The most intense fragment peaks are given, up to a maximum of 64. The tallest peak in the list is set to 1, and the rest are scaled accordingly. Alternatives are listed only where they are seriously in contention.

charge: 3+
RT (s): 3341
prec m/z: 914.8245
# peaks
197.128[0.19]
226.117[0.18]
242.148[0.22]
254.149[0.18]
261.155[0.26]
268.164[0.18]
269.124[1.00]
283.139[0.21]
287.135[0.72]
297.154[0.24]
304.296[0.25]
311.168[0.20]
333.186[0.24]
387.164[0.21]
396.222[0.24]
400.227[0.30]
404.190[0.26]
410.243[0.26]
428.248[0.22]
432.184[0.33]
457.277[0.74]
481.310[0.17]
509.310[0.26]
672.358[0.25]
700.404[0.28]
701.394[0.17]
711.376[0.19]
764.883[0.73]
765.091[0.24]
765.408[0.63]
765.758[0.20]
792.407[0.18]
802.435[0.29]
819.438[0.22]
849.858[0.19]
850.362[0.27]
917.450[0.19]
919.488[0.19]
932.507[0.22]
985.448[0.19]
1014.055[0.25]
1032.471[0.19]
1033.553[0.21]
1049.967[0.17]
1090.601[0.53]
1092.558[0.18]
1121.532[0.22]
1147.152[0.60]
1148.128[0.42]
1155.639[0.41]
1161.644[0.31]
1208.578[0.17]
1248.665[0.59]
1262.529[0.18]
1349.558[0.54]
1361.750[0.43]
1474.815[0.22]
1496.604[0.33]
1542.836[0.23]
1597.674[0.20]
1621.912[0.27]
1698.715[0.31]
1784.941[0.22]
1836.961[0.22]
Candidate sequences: {"GQTYPGIGALYFLLSAGPHVTAAPVNK": 0.90}
Matched intensity: 42%; Cleavages seen: 12 of 26; Source protein: Uncharacterized protein (TGGT1_312420, S7USQ4); Protein's organism: Toxoplasma gondii
Ion assignments: {"y2": 261.155, "y4": 457.277, "y7": 700.404, "y11": 1090.601, "y12": 1161.644, "y13": 1248.665, "y14": 1361.750, "y15": 1474.815, "y16": 1621.912, "y17": 1784.941, "y23 2+": 1147.152, "b3": 287.135, "y9-NH3": 919.488, "b3-H2O": 269.124, "b4-H2O": 432.184, "internal AGP": 226.117, "internal IGA": 242.148, "internal PGI": 268.164, "internal PVN": 311.168, "internal PGIGA": 396.222, "internal PGIGAL": 509.310}

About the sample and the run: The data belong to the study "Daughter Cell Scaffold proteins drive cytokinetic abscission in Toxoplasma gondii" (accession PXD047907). Biological source: Toxoplasma gondii GT1. The proteins were cleaved with trypsin. These spectra were measured on Q Exactive.